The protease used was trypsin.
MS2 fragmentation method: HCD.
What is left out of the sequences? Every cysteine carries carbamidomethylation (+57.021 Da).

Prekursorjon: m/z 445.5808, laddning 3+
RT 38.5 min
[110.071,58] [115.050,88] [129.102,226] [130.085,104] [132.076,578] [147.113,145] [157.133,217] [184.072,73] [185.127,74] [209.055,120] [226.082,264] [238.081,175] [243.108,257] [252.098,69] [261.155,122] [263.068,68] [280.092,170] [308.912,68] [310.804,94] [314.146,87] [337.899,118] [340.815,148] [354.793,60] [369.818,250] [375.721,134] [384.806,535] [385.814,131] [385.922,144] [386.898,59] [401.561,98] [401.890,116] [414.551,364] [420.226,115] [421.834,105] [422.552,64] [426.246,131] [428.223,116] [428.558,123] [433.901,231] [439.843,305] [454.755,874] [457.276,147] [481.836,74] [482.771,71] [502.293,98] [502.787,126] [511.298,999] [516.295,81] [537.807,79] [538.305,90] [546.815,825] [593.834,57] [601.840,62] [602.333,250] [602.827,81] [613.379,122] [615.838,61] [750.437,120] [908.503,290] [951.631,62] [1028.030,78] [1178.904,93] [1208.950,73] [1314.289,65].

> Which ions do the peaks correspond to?
110.071 imm H, 129.102 y1-18, 130.085 y1-17, 147.113 y1, 157.133 internal AL-28, 185.127 internal AL, 226.082 b2-17, 243.108 b2, 261.155 y2, 314.146 b3, 375.721 y6^2, 426.246 y7^2, 454.755 y8^2, 457.276 y4, 502.293 y9-18^2, 502.787 y9-17^2, 511.298 y9^2, 537.807 y10-18^2, 538.305 y10-17^2, 546.815 y10^2, 601.840 y11-18^2, 602.333 y11-17^2, 613.379 y5, 750.437 y6, 908.503 y8

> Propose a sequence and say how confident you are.
NQALGTHRPVNK
Reliability: high
Lower-ranked matches: -